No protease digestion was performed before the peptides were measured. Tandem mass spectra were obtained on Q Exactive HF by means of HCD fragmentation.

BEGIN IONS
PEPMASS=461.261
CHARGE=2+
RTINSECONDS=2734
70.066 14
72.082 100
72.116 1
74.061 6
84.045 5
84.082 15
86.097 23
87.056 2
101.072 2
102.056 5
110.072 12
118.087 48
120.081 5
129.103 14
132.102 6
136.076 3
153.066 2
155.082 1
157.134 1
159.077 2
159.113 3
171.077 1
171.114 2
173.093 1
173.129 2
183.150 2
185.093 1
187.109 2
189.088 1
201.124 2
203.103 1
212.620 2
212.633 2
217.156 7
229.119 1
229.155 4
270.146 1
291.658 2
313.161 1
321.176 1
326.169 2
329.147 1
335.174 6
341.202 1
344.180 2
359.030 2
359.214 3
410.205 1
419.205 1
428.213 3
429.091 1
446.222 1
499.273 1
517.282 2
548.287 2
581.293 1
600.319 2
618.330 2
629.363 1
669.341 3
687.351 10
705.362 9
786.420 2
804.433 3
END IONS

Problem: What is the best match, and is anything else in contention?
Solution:
  KMVGTTSVV (high)

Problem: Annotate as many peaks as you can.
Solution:
- Imm-V, 72.082
- y1, 118.087
- Imm-K-17, 84.082
- b7-18, 687.351
- b7, 705.362
- y2, 217.156
- Imm-T, 74.061
- b8, 804.433
- b3, 359.214
- internal SV-28, 159.113
- b6-18, 600.319
- b7-18^2, 344.180
- b8-18, 786.420
- internal SV, 187.109
- b5, 517.282
- b6, 618.330
- internal GT, 159.077
- internal TT-18, 185.093
- internal TT, 203.103
- internal TS, 189.088
- b5-18, 499.273
- internal TS-18, 171.077
- b3-18, 341.202

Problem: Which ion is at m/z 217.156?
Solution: The annotation at m/z 217.156 is y2, which stands for the last 2 residues (VV), charge 1+.

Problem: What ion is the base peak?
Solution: The signal at m/z 72.082 is annotated Imm-V: the immonium ion of valine.

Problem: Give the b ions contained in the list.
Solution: b3, b5, b6, b7 and b8.